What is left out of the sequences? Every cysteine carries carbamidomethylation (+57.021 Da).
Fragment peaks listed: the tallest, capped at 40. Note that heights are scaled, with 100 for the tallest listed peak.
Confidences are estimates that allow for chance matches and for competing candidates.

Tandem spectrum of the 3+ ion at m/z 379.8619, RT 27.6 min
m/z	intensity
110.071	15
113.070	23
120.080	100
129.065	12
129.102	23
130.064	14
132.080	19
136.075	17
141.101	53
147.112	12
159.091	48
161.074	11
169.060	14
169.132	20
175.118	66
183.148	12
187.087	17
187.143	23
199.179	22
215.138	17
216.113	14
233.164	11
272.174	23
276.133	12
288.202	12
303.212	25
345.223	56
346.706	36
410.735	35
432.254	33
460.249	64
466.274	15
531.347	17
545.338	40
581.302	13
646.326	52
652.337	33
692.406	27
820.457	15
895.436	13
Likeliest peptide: EGMGAFLEKR
P(correct): 99%
Lower-ranked matches: n/a
Calculated mass: 1136.5648 Da
Mass error: -0.8 ppm
Intensity explained: 37%
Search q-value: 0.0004
Assignments:
ion	m/z
F immonium	120.080
b2-H2O	169.060
y1	175.118
int. GAF	276.133
y2	303.212
y5²⁺	346.706
y7²⁺	410.735
y3	432.254
y4	545.338
y5	692.406
y7	820.457

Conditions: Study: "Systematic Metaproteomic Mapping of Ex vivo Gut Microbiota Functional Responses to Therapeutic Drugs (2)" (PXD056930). Sample details: organism: human gut metagenome; material: feces (ex vivo cultured gut microbiota). The digest was prepared with trypsin. Precursors were fragmented using HCD; instrument: Orbitrap Exploris 480.